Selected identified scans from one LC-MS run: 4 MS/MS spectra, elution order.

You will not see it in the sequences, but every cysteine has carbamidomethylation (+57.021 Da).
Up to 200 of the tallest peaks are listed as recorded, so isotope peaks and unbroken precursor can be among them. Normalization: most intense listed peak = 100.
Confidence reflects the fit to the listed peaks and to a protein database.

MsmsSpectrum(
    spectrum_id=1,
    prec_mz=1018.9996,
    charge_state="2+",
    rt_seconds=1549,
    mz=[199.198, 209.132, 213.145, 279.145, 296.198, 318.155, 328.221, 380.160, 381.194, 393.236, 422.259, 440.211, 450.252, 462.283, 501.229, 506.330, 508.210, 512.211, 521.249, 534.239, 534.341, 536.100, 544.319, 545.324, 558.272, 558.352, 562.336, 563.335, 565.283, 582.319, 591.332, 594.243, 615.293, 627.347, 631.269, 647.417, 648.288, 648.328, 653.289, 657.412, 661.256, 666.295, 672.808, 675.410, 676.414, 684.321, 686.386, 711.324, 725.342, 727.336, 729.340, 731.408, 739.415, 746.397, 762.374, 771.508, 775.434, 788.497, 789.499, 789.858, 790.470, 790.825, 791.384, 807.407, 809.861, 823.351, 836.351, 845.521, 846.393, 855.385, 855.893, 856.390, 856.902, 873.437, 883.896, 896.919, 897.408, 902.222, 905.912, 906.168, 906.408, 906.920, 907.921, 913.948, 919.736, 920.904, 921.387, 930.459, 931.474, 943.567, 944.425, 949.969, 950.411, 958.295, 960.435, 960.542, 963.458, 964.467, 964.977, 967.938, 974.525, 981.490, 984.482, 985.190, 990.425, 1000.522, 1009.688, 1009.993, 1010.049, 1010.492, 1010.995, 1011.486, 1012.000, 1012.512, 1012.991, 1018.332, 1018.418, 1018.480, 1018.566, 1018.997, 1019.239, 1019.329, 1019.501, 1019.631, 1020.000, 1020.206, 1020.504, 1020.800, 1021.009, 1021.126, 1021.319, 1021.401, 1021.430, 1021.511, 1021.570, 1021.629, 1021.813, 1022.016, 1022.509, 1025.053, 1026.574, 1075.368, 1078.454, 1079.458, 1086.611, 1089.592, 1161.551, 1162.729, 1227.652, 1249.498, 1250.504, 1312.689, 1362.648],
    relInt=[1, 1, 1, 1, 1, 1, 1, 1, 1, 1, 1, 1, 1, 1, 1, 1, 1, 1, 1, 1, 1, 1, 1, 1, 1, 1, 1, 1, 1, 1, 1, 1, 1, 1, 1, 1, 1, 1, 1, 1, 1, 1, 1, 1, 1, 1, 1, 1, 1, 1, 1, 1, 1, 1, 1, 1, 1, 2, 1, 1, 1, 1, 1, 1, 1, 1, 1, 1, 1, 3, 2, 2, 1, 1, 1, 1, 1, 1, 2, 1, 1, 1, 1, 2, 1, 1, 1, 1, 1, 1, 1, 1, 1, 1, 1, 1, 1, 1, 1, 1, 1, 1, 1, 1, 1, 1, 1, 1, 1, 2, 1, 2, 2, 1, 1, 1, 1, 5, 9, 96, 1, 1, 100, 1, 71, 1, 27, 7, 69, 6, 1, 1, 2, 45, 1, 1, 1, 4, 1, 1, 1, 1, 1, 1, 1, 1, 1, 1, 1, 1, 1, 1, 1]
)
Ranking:
  ILTPHILGDEHYNCAQR - 99%
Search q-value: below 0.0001
Peak identities: 1019.501 (prec++ M+1); 1018.997 (prec++); 1020.000 (prec++ M+2); 1020.504 (prec++ M+3); 855.385 (y_14++); 855.893 (y_14++ M+1); 1010.492 (prec-NH3++); 856.390 (y_14++ M+2); 905.912 (y_15++); 788.497 (b_7); 1010.995 (prec-NH3++ M+1); 729.340 (y_12-H2O++); 1009.993 (prec-H2O++); 897.408 (y_15-NH3++); 1249.498 (y_10); 906.408 (y_15++ M+1); 846.393 (y_14-H2O++); 675.410 (b_6); 562.336 (b_5); 657.412 (b_6-H2O); 676.414 (b_6 M+1); 328.221 (b_3); 631.269 (y_5-NH3); 1250.504 (y_10 M+1); 544.319 (b_5-H2O); 648.288 (y_5); 845.521 (b_8); 896.919 (y_15-H2O++); 1089.592 (b_10); 534.239 (y_4); 545.324 (b_5-H2O M+1); 960.542 (b_9); 647.417 (a_6); 789.499 (b_7 M+1)

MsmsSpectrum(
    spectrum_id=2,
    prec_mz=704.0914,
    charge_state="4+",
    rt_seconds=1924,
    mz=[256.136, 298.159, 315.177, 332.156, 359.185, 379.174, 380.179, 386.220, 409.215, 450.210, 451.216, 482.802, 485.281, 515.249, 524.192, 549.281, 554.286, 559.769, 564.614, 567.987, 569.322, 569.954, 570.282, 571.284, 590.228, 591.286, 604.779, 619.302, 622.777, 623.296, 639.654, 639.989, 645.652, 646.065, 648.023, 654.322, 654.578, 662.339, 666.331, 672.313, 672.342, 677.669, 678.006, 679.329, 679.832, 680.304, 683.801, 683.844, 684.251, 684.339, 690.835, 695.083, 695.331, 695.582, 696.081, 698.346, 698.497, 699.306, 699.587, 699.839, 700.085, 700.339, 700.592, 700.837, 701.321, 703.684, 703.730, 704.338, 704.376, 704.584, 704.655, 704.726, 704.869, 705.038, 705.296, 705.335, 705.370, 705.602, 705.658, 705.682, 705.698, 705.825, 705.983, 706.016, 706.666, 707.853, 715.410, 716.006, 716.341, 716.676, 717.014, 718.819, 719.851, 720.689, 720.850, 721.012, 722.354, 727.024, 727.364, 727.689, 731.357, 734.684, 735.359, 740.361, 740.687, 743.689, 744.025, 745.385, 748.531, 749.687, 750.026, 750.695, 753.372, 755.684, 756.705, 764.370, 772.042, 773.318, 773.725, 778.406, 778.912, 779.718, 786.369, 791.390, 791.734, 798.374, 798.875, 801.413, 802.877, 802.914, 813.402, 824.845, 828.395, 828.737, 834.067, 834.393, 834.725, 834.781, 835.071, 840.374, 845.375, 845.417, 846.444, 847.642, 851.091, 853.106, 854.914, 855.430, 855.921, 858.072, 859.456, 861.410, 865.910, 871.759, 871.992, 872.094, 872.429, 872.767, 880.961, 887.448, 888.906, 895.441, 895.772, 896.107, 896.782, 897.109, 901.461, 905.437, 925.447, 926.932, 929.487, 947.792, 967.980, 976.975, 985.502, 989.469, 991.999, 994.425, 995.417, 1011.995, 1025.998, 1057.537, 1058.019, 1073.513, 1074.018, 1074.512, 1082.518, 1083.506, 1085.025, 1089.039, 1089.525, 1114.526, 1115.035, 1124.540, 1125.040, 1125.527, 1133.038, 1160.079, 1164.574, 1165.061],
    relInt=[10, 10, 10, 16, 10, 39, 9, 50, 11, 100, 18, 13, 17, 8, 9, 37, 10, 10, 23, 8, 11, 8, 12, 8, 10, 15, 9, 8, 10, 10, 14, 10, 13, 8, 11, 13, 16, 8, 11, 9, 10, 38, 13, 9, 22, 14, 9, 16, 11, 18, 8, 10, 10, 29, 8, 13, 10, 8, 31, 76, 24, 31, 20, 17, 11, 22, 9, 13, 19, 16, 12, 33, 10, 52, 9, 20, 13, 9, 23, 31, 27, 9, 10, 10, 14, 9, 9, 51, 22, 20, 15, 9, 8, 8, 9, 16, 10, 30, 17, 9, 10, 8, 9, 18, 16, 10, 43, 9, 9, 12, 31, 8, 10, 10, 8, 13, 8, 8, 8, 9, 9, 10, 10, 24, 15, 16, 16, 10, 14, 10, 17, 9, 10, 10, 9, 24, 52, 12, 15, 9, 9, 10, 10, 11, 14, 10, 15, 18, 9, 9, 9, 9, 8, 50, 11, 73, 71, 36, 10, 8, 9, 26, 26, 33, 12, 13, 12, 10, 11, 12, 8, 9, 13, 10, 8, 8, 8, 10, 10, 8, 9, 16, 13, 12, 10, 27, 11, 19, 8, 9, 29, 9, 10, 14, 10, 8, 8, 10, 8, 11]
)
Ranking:
  EALEGHPELELTHIHLNDDTVAGM(+15.99)R - 90%
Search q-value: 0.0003
Peak identities: 450.210 (y_4); 699.839 (prec-NH3++++); 872.094 (y_23+++ M+1); 872.429 (y_23+++ M+2); 871.759 (y_23+++); 379.174 (y_3); 549.281 (y_5); 872.767 (y_23+++ M+3); 896.107 (y_24+++ M+2); 700.339 (prec-NH3++++ M+2); 699.587 (prec-H2O++++); 895.772 (y_24+++ M+1); 895.441 (y_24+++); 700.085 (prec-NH3++++ M+1); 700.592 (prec-NH3++++ M+3); 451.216 (y_4 M+1); 485.281 (y_5-CH4SO); 798.374 (y_14++); 798.875 (y_14++ M+1); 854.914 (y_15++); 1124.540 (b_20-NH3++); 570.282 (y_15+++); 1073.513 (b_19-H2O++); 901.461 (b_16-H2O++); 1082.518 (b_19++); 1074.018 (b_19-H2O++ M+1); 994.425 (y_9); 315.177 (y_3-CH4SO); 755.684 (b_20+++); 622.777 (y_11++); 1125.040 (b_20-NH3++ M+1); 380.179 (y_3 M+1); 1089.039 (y_19++); 845.375 (b_8-H2O); 679.329 (y_12++); 834.067 (y_22+++); 772.042 (y_20+++); 719.851 (b_13-H2O++); 1133.038 (b_20++)

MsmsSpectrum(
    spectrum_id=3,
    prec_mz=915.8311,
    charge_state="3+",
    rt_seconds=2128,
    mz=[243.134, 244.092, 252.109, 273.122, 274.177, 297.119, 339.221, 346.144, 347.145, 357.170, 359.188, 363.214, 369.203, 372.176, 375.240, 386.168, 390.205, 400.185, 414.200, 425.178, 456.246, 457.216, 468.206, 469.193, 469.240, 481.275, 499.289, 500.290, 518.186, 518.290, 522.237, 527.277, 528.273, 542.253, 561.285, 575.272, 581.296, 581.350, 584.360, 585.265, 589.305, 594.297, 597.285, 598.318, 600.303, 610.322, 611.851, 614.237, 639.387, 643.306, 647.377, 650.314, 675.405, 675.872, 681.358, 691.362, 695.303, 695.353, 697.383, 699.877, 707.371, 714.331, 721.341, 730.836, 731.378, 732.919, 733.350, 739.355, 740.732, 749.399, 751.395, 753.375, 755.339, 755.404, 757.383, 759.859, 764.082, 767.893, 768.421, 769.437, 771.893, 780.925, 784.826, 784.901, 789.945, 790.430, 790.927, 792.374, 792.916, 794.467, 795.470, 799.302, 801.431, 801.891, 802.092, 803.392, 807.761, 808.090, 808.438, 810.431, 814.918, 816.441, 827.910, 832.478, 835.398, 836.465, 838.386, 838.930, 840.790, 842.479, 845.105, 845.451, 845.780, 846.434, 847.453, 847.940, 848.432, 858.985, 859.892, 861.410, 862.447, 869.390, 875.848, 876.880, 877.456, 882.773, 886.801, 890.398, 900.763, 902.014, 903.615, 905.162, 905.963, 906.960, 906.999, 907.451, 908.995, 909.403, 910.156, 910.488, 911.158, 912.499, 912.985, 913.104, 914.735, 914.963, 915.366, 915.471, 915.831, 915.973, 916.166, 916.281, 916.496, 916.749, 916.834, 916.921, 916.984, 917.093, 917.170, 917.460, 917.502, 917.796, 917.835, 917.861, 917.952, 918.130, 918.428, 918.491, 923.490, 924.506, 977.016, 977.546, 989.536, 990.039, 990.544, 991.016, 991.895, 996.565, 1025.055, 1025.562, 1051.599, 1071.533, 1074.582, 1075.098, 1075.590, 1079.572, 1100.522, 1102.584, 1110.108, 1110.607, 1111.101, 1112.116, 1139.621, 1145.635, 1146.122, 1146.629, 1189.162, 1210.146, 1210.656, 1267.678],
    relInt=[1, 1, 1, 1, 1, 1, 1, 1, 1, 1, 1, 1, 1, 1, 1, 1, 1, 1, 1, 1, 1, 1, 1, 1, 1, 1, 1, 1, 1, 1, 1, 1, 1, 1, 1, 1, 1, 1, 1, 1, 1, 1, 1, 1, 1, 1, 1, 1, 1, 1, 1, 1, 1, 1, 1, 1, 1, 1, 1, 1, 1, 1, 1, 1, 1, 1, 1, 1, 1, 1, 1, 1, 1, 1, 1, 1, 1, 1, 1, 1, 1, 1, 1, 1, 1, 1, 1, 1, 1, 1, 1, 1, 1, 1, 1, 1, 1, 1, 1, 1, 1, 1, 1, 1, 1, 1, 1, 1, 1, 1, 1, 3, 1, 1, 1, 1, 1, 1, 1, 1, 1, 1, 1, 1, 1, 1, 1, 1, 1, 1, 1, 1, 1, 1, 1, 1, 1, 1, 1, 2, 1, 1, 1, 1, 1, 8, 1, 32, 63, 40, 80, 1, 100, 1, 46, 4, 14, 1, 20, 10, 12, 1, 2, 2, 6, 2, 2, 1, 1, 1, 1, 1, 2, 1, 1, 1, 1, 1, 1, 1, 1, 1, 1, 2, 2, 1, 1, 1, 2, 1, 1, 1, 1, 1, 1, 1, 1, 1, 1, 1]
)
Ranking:
  VLNEAAVAGKVDDLEGLKENVIVGHR - 90%
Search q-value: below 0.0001
Peak identities: 916.496 (prec+++ M+2); 916.166 (prec+++ M+1); 915.831 (prec+++); 916.834 (prec+++ M+3); 910.488 (prec-NH3+++ M+1); 989.536 (y_18++); 1110.108 (y_21++); 990.039 (y_18++ M+1); 697.383 (b_7); 1025.562 (y_19++ M+1); 1111.101 (y_21++ M+2); 598.318 (b_6); 990.544 (y_18++ M+2); 1025.055 (y_19++); 581.296 (b_6-NH3); 581.350 (y_5); 910.156 (prec-NH3+++); 1074.582 (y_20++); 675.872 (y_12++); 780.925 (y_14-H2O++); 768.421 (b_8); 1110.607 (y_21++ M+1); 847.940 (b_17++); 1210.146 (y_23++); 527.277 (b_5); 1210.656 (y_23++ M+1); 456.246 (b_4); 518.290 (b_11-NH3++); 1145.635 (y_22++); 1189.162 (b_23++); 369.203 (y_3); 751.395 (b_8-NH3); 794.467 (y_7); 499.289 (a_5); 923.490 (y_8); 1139.621 (b_22++); 847.453 (y_15++); 1051.599 (y_9)

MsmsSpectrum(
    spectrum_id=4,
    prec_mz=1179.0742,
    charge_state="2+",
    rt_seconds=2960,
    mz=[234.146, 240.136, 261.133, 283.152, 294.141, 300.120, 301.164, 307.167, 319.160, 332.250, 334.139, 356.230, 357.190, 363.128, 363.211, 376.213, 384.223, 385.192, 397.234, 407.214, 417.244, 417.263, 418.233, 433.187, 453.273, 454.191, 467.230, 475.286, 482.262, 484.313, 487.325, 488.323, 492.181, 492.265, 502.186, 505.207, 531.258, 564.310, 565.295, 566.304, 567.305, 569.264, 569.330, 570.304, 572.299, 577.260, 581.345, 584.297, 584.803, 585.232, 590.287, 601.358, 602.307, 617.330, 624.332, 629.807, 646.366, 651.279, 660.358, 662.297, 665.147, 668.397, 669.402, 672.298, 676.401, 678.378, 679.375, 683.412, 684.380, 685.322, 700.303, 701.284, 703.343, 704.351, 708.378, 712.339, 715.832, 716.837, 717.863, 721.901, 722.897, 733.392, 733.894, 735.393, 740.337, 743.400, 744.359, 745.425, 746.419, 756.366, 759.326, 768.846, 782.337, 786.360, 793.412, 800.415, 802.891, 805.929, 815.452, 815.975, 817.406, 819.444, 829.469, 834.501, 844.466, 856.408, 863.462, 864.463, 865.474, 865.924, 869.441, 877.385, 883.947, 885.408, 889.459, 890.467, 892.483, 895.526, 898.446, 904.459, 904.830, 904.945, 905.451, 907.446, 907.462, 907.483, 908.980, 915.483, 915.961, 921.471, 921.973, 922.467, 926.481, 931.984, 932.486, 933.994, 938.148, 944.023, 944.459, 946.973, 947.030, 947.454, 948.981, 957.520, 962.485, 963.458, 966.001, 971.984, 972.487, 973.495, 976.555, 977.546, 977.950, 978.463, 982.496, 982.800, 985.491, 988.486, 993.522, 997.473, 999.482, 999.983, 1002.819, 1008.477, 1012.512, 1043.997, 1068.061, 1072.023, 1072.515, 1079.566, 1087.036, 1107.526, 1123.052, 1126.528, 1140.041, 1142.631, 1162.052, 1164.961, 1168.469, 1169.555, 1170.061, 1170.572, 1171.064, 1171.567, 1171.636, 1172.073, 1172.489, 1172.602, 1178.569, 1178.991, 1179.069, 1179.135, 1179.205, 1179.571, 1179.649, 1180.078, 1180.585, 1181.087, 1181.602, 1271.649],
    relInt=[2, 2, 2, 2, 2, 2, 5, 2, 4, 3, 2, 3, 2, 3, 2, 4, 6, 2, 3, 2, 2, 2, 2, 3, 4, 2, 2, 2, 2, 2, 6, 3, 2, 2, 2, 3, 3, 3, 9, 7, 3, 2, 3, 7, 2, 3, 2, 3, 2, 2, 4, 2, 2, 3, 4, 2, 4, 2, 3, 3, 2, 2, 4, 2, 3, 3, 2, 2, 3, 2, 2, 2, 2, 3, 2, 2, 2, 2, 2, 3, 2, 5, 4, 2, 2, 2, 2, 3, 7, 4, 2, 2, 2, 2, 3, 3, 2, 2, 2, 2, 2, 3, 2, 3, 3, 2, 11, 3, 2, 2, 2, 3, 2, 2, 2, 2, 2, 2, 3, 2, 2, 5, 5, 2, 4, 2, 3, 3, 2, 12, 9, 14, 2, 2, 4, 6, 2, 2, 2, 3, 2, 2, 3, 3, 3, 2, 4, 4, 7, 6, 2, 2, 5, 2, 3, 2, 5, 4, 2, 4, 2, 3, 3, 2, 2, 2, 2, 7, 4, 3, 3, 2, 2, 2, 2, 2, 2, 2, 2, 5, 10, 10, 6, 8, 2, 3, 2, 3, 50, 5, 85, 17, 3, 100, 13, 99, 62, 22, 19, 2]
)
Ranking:
  NVGIWDADSNM(+15.99)YLGQIFVNGK - 90%
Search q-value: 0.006
Peak identities: 1179.571 (prec++ M+1); 1180.078 (prec++ M+2); 1179.069 (prec++); 1180.585 (prec++ M+3); 1170.572 (prec-H2O++ M+1); 1170.061 (prec-H2O++); 1171.567 (prec-H2O++ M+3); 570.304 (b_5); 1171.064 (prec-H2O++ M+2); 384.223 (b_4); 756.366 (b_7); 564.310 (y_5); 356.230 (a_4); 1043.997 (y_18++); 885.408 (y_16-H2O++); 417.244 (y_4)

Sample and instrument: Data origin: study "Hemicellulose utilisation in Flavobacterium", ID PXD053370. Biological source: Flavobacterium sp. F52. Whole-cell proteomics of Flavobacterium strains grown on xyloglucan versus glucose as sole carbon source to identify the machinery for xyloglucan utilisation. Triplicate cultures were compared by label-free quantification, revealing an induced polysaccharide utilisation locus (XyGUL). Sample details: strain: DSM2064 (UW101); material: whole cells; medium: minimal A medium with glucose. Protease: trypsin. Analysis was carried out on Orbitrap Fusion.